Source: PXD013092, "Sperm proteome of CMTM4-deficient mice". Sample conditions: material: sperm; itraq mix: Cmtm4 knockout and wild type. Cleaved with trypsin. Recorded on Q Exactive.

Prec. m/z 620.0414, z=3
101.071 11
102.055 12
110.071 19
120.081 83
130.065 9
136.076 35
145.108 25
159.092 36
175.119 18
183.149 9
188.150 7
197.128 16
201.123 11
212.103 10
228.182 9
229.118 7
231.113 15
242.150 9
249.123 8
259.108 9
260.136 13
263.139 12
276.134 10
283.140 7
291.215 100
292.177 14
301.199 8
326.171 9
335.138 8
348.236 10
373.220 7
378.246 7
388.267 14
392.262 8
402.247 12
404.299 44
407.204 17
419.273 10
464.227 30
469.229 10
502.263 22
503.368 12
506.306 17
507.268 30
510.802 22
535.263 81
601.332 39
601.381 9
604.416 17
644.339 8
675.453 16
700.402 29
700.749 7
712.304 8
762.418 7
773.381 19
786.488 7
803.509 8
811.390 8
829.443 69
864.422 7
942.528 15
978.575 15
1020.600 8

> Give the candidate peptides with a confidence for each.
[iTRAQ4plex]-EVEVVEIIQATVIK[iTRAQ4plex]
Conf.: very strong, 99%

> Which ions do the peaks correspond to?
mz,ion
101.071,immonium Q
102.055,immonium E
145.108,cleaved tag
291.215,y1
373.220,b2
404.299,y2
502.263,b3
503.368,y3
601.332,b4
604.416,y4
675.453,y5
700.402,b5
786.488,y6-NH3
803.509,y6
829.443,b6
942.528,b7

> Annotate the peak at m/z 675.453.
m/z 675.453 is assigned as y5, that is, the last 5 residues (ATVIK), charge 1+.

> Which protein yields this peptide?
Major vault protein (Mvp, Q9EQK5), residues 156 to 169.